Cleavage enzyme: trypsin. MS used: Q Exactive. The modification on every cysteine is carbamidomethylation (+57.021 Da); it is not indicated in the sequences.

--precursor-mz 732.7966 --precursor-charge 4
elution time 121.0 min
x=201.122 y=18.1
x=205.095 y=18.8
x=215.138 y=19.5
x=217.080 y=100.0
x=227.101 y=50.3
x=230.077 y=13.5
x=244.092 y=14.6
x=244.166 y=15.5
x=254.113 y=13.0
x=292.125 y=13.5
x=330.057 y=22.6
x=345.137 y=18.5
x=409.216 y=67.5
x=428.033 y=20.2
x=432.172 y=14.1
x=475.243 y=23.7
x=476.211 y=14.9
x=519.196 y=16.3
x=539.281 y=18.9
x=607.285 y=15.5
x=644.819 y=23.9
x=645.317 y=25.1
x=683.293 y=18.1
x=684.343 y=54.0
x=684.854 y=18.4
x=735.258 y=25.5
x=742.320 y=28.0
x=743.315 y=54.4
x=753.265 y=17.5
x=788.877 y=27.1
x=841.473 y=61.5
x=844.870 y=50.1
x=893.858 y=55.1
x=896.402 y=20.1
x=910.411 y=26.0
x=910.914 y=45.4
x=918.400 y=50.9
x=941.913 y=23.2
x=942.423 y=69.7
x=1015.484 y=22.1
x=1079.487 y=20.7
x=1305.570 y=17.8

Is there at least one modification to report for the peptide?
Yes - oxidation on M6, phosphorylation on S14 and oxidation on M21.

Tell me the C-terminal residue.
R, that is, arginine.

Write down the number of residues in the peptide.
Peptide length = 25 residues.

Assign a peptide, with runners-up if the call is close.
SEQSSM[Oxidation]SIEFGQES[Phospho]PEHSLAM[Oxidation]DFSR
Reliability: almost certain

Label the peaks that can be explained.
409.216 -> y3, 742.320 -> y6, 942.423 -> y8, 1079.487 -> y9, 1305.570 -> y11, 893.858 -> y15 2+, 217.080 -> b2, 345.137 -> b3, 432.172 -> b4, 519.196 -> b5, 753.265 -> b7, 254.113 -> y4-NH3 2+, 1015.484 -> y9-CH4SO, 844.870 -> y15-H3PO4 2+, 918.400 -> y16-H3PO4 2+, 735.258 -> b7-H2O, 201.122 -> int SI, 205.095 -> int FG, 227.101 -> int PE

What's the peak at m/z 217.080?
m/z 217.080 is due to b2, that is, the first 2 residues (SE), charge 1+.

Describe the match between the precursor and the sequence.
A theoretical m/z of 732.7979 puts the error at -1.8 ppm.

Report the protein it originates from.
Microtubule-associated protein 1B (Map1b, P15205, Rattus norvegicus), residues 1633 to 1657; it is shared, with other genes numbering 2.

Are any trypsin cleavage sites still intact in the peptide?
No missed cleavages.